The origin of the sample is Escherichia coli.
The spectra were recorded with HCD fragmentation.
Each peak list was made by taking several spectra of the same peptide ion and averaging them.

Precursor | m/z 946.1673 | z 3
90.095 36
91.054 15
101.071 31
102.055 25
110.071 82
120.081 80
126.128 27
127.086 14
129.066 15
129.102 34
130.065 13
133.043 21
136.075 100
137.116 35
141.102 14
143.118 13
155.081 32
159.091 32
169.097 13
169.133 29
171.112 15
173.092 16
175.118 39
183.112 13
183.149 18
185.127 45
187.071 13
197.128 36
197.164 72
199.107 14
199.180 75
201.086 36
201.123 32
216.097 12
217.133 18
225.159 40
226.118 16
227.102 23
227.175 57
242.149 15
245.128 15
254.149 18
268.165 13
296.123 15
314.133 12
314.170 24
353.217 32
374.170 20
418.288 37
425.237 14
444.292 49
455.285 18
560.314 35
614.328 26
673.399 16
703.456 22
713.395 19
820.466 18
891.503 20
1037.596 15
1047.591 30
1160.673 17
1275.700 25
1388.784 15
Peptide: EAIQLLDILKGIRHDDPQYQEVSR
How sure: speculative
Alternatives: LLIDIC(+57.02)GGEAGPVIDITNE(+57.02)ATLPK(+57.02)R(+57.02) (speculative); LLIDIC(+57.02)GGEAGPVID(+57.02)ITNEATLPK(+57.02)R(+57.02) (speculative); LLIDIC(+57.02)GGE(+57.02)AGPVIDITNEATLPK(+57.02)R(+57.02) (speculative)
Ions assigned (top candidate):
ion	m/z
immonium Q	101.071
a1	102.055
immonium H	110.071
immonium Y	136.075
a2	173.092
y1	175.118
b2	201.086
y2-NH3	245.128
b3	314.170